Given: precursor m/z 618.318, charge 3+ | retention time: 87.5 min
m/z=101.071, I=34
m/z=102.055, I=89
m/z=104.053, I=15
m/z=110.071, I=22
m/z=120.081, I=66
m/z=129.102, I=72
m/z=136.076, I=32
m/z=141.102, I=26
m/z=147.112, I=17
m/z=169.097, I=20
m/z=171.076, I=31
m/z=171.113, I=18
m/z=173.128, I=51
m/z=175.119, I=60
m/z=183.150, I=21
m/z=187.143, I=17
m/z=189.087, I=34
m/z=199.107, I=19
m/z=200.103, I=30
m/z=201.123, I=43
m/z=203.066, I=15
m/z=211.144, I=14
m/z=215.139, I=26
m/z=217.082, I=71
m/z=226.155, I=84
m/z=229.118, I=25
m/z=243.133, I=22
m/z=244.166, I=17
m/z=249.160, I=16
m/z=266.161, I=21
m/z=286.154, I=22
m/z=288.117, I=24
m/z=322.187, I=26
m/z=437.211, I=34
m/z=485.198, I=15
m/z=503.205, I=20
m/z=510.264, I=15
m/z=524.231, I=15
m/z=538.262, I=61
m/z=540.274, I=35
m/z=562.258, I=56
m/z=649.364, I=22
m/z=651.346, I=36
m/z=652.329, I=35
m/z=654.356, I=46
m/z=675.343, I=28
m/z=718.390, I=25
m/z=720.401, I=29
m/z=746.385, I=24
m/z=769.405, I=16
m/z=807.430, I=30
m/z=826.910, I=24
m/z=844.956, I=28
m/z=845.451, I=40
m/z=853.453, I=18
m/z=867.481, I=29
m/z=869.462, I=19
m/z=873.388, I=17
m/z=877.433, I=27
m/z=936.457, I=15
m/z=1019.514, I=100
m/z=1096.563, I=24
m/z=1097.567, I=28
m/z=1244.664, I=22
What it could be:
1) SDLTEPLDLTQQSLHR, probability 90%
Modifications: none; Molecular formula: C78H129N23O29; Intensity explained: 16%; Bond coverage: 6 of 15; Precursor neutral mass: 1851.932 Da
Fragment ions: 102.055 = immonium E, 175.119 = y1, 654.356 = y11^2, 101.071 = immonium Q, 1097.567 = y9, 110.071 = immonium H, 869.462 = y7, 769.405 = y13^2, 203.066 = b2
Likely co-fragmented peptide: TDAQSLEPASMHKPIAYPKPDGVLTFDR [z=5] - 217.082 = b2, 288.117 = b3, 437.211 = y3, 503.205 = b5, 538.262 = y4, 651.346 = y5, 807.430 = y7, 1019.514 = y9, 1244.664 = y11

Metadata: The protein sample was treated with trypsin for digestion. Note that the data were acquired on Orbitrap Exploris 480 with HCD fragmentation.